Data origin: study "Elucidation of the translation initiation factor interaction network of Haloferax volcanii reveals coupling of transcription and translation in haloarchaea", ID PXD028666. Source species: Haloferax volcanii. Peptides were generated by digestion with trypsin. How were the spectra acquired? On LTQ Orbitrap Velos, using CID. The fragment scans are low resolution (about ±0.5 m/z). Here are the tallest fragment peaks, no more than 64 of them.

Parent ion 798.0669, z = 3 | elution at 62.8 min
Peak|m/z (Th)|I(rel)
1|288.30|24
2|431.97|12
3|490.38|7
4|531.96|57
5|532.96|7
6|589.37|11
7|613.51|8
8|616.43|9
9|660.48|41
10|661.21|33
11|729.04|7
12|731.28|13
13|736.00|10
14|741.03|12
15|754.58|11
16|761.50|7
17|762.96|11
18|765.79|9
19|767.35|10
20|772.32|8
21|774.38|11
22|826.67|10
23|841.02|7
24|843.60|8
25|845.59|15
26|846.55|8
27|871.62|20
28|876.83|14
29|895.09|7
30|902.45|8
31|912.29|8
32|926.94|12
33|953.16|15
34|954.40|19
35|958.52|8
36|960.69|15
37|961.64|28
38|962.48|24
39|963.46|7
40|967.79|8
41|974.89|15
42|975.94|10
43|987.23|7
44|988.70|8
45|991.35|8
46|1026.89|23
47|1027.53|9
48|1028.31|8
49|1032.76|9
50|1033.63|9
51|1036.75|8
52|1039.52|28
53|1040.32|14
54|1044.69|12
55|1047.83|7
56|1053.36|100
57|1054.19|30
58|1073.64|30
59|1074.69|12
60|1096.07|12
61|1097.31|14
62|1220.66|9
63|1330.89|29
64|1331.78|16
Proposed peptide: ALRTQATESDAADAEAFRAELR
Est. probability: 0.99
Modified residues: none; Bond coverage: 12 of 21; Taxon: Haloferax volcanii; Neutral mass: 2391.179 Da; Residues whose order the peaks leave open: A1-R3, T4-Q5, T7-E8, A14-E15, A16-R18, L21-R22
What each peak is:
288.30,y2
431.97,y7^2+
531.96,y9^2+
589.37,y10^2+
613.51,a6
660.48,y12^2+
761.50,y14^2+
843.60,a8
845.59,y7-NH3
846.55,y7-NH3 isotope
871.62,b8
876.83,y16^2+
912.29,y17^2+
953.16,b18^2+
958.52,b9
988.70,b19^2+
1026.89,y19^2+
1053.36,b20^2+
1073.64,b10
1074.69,b10 isotope
1330.89,b13
1331.78,b13 isotope